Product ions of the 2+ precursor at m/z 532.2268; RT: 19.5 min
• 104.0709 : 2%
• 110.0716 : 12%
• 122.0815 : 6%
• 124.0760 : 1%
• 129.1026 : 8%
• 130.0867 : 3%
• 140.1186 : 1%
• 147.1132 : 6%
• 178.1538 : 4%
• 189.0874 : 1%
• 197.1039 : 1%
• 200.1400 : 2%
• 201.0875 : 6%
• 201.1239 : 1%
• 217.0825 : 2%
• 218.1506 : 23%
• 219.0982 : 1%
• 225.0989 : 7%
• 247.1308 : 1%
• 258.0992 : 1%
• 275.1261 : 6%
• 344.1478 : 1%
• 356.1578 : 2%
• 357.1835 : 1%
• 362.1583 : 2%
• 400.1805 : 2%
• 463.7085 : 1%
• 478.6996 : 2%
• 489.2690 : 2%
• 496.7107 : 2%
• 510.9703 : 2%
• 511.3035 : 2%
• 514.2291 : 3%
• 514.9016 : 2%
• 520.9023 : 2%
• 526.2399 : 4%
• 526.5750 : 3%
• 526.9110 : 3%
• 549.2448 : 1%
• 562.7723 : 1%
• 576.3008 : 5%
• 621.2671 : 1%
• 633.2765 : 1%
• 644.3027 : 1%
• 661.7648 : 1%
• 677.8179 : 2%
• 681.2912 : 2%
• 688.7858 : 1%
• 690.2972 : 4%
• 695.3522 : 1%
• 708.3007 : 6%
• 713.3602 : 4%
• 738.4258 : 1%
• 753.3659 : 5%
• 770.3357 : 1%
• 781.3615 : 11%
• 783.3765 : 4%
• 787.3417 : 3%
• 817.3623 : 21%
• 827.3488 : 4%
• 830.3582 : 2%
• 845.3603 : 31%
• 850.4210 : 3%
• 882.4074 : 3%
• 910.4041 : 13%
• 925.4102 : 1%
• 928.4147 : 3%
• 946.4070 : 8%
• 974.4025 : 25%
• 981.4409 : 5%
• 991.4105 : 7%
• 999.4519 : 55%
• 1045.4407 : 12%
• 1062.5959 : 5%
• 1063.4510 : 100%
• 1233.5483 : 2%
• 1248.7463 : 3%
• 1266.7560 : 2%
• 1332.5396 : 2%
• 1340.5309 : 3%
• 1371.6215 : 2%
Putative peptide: SEM(+15.99)RTSHEA
Estimated probability: 0.99
Calculated monoisotopic mass: 1062.4400 Da
Precursor mass error: -0.9 ppm
Intensity explained: 50%
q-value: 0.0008
Organism: Homo sapiens
Precursor neutral mass: 1062.439 Da
Stretches of unproven order: S1-E2, M3-T5
Peak identities:
Imm-H 110.0716
a_2 189.0874
y_2-H2O 201.0875
b_2 217.0825
y_2 219.0982
y_3 356.1578
b_8-H2O²⁺ 478.6996
b_5 621.2671
b_6-CH4SO 644.3027
b_6 708.3007
b_7-CH4SO 781.3615
y_7-CH4SO 783.3765
a_7 817.3623
b_7-H2O 827.3488
b_7 845.3603
b_8-CH4SO 910.4041
a_8 946.4070
b_8 974.4025
p 1063.4510

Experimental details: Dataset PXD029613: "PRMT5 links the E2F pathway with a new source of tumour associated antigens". Sample origin: Homo sapiens. The sample: strain: HCT116; material: colon cancer cells. The peptides were measured without protease digestion. Instrument: Orbitrap Fusion Lumos.